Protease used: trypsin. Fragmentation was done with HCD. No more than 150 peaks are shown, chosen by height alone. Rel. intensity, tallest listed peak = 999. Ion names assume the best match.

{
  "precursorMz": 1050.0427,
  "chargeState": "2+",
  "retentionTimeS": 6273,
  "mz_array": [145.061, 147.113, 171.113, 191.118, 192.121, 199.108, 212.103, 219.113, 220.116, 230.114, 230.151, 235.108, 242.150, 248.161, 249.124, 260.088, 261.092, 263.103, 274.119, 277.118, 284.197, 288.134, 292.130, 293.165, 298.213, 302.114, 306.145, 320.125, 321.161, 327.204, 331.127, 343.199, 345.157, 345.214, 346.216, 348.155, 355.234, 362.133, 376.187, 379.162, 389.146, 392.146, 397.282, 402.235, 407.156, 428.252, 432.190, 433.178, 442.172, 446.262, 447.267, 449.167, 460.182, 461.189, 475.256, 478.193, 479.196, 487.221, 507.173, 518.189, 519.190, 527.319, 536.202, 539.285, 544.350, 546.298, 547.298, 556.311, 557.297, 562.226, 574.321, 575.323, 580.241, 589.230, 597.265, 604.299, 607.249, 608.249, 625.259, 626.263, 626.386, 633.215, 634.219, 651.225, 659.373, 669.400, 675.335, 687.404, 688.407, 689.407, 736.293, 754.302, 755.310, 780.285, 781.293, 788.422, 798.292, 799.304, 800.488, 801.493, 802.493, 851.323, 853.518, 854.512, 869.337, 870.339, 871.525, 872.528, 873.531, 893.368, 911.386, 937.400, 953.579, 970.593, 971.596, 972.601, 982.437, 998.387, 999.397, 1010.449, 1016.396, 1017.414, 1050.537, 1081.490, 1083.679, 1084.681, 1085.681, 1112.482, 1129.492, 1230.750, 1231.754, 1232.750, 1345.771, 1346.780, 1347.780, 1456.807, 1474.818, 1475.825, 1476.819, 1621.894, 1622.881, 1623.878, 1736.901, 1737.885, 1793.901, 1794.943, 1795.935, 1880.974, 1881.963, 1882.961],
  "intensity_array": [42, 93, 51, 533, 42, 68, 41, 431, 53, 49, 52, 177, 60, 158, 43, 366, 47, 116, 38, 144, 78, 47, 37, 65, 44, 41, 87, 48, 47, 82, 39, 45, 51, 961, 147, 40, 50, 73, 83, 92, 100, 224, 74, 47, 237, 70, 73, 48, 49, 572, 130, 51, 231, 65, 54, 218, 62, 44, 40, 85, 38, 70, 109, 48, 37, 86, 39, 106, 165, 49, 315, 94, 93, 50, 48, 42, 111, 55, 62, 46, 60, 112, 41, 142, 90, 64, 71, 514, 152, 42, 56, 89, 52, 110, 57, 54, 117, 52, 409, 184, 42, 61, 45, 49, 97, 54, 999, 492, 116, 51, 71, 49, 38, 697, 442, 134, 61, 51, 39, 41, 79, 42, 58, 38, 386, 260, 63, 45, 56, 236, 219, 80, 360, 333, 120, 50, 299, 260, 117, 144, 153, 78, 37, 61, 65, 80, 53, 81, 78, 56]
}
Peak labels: 147.11 -> y1 | 248.16 -> y2 | 345.21 -> y3 | 446.26 -> y4 | 574.32 -> y5 | 687.40 -> y6 | 800.49 -> y7 | 871.53 -> y8 | 970.59 -> y9 | 1083.68 -> y10 | 1230.75 -> y11 | 1345.77 -> y12 | 1474.82 -> y13 | 1621.89 -> y14 | 1736.90 -> y15 | 1880.97 -> y17 | 219.11 -> b2 | 306.15 -> b3 | 478.19 -> b5 | 625.26 -> b6 | 754.30 -> b7 | 869.34 -> b8 | 1016.40 -> b9 | 1129.49 -> b10 | 230.15 -> y2-H2O | 327.20 -> y3-H2O | 428.25 -> y4-H2O | 556.31 -> y5-H2O | 557.30 -> y5-NH3 | 669.40 -> y6-H2O | 853.52 -> y8-H2O | 1456.81 -> y13-H2O | 288.13 -> b3-H2O | 345.16 -> b4-H2O | 460.18 -> b5-H2O | 607.25 -> b6-H2O | 736.29 -> b7-H2O | 851.32 -> b8-H2O | 998.39 -> b9-H2O | 191.12 -> a2 | 597.27 -> a6 | 145.06 -> internal SG | 171.11 -> internal VA | 199.11 -> internal TP | 212.10 -> internal QT-H2O | 230.11 -> internal QT | 235.11 -> internal FS | 242.15 -> internal LQ | 249.12 -> internal FE-CO | 260.09 -> internal SGD | 263.10 -> internal DF | 274.12 -> internal FSG-H2O | 277.12 -> internal FE | 284.20 -> internal LVA | 292.13 -> internal FSG | 298.21 -> internal ALL | 320.13 -> internal GDF | 343.20 -> internal LQT | 355.23 -> internal LLQ | 376.19 -> internal DFL | 392.15 -> internal DFE | 397.28 -> internal LVAL | 407.16 -> internal FSGD | 449.17 -> internal GDFE | 475.26 -> internal DFLV | 507.17 -> internal DFED | 192.12 -> a2 M+1 | 220.12 -> b2 M+1 | 261.09 -> internal SGD M+1 | 346.22 -> y3 M+1 | 447.27 -> y4 M+1 | 461.19 -> b5-H2O M+1 | 479.20 -> b5 M+1 | 575.32 -> y5 M+1 | 608.25 -> b6-H2O M+1 | 626.26 -> b6 M+1 | 688.41 -> y6 M+1 | 689.41 -> y6 M+2 | 755.31 -> b7 M+1 | 801.49 -> y7 M+1 | 802.49 -> y7 M+2 | 870.34 -> b8 M+1 | 872.53 -> y8 M+1 | 873.53 -> y8 M+2 | 971.60 -> y9 M+1 | 972.60 -> y9 M+2 | 999.40 -> b9-H2O M+1 | 1084.68 -> y10 M+1 | 1085.68 -> y10 M+2 | 1231.75 -> y11 M+1 | 1232.75 -> y11 M+2 | 1346.78 -> y12 M+1 | 1347.78 -> y12 M+2 | 1475.83 -> y13 M+1 | 1476.82 -> y13 M+2 | 1881.96 -> y17 M+1 | 1882.96 -> y17 M+2
Peptide call: AFSGDFEDFLVALLQTPTK, high, 99%
Observed mass: 2098.071 Da
Order not fixed by the main ion series: A1-F2